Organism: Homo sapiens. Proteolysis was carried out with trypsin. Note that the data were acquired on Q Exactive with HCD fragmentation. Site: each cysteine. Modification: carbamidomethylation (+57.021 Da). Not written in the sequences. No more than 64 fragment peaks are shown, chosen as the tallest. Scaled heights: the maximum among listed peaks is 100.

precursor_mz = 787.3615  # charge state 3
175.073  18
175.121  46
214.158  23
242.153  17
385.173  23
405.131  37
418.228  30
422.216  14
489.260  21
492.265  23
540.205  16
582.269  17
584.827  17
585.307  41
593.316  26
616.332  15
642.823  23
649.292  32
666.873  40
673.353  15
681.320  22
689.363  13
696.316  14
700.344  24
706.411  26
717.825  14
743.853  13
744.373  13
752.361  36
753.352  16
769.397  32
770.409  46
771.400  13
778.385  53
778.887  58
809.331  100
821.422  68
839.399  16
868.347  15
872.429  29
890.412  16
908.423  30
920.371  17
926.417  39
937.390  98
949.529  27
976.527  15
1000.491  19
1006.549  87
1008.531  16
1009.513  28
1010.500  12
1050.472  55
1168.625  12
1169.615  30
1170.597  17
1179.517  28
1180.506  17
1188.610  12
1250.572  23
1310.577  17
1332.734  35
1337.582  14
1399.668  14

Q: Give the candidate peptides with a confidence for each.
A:
  GQHVCVASSPSAELQCCAGWR [99%]

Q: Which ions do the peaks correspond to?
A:
y6 809.331
y7 937.390
y8 1050.472
y1 175.121
b9 926.417
b7 752.361
y5 649.292
y3 418.228
b9-18 908.423
y9 1179.517
int. PSAE 385.173
y10 1250.572
b6 681.320
y4 489.260
b12-18^2 582.269
b13 1310.577
y7-17 920.371
b8 839.399
y11 1337.582
y12^2 717.825
b4 422.216

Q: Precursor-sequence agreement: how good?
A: A theoretical m/z of 787.3491 puts the error at +15.7 ppm.